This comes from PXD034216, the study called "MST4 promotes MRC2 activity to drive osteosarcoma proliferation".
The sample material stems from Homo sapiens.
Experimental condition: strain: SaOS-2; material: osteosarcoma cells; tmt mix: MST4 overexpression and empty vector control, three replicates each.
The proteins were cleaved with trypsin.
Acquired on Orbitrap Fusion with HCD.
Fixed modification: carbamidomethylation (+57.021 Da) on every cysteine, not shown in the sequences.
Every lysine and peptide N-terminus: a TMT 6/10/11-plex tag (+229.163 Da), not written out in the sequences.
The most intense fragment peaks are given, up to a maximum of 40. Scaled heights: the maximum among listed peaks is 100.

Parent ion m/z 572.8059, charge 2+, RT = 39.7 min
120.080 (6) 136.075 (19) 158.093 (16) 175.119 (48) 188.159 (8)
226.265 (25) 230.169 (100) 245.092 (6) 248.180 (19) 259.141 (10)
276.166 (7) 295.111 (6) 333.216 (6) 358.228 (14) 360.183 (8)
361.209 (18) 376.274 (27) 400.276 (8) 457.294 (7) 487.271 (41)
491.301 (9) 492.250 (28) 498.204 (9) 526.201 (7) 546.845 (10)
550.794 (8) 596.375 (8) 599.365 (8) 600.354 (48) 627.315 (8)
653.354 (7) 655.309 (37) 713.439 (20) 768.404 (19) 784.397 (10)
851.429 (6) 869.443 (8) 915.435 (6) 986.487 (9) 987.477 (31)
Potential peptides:
1) MMYLTTR (prob. 99%)
Modified residues: only the fixed ones
Formula: C47[13C]4H86N11[15N]O13S2
Error: -0.9 ppm
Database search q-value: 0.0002
Organism: Homo sapiens
What each peak is:
  136.08 imm Y
  158.09 y1-NH3
  175.12 y1
  230.17 cleaved tag
  259.14 y2-NH3
  276.17 y2
  333.22 a1
  360.18 y3-NH3
  361.21 b1
  492.25 b2
  627.32 a3
  653.35 y5
  655.31 b3
  768.40 b4
  784.40 y6
  851.43 b5-H2O
  869.44 b5